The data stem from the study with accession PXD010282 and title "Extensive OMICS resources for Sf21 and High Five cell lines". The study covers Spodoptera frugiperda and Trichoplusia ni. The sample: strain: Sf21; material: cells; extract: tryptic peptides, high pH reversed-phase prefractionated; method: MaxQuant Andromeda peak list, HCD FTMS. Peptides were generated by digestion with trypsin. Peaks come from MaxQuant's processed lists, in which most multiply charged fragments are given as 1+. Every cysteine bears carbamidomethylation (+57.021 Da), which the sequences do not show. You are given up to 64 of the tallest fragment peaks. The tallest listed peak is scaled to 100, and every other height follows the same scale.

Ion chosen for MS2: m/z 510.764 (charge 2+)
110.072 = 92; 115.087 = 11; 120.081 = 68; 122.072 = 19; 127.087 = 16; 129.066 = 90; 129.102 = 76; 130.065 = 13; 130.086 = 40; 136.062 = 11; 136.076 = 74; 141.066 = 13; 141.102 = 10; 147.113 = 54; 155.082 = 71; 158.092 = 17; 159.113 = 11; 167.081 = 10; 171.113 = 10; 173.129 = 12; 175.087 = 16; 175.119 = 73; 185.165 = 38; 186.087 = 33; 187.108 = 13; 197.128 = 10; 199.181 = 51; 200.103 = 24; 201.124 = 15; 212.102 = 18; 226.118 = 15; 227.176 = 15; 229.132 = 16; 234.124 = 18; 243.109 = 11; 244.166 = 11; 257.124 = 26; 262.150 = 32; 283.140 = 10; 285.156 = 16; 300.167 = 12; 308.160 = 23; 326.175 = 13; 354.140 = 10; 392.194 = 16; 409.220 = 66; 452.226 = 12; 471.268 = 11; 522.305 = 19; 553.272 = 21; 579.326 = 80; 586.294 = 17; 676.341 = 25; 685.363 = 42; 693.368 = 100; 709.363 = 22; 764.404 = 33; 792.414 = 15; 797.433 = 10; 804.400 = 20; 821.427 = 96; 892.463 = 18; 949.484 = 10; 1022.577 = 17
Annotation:
175.12  y1
262.15  y2
409.22  y3
522.31  y4
579.33  y5
693.37  y6
764.40  y7
821.43  y8
892.46  y9
949.48  y10
129.07  b2
200.10  b3
257.12  b4
158.09  y1-NH3
392.19  y3-NH3
676.34  y6-NH3
804.40  y8-NH3
229.13  a4
171.11  internal GI
186.09  internal AN
243.11  internal GAN
285.16  internal NGI
120.08  immonium F
Rank 1: AGAGANGIFSR
Confidence: very strong, 99%
Modified residues: none | Elemental formula: C43H69N15O14 | Calculated mass: 1019.5148 Da | Intensity explained: 48% | Backbone bonds with an ion: 10 of 10 | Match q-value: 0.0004 | Precursor neutral mass: 1019.513 Da | Order not fixed by the main ion series: none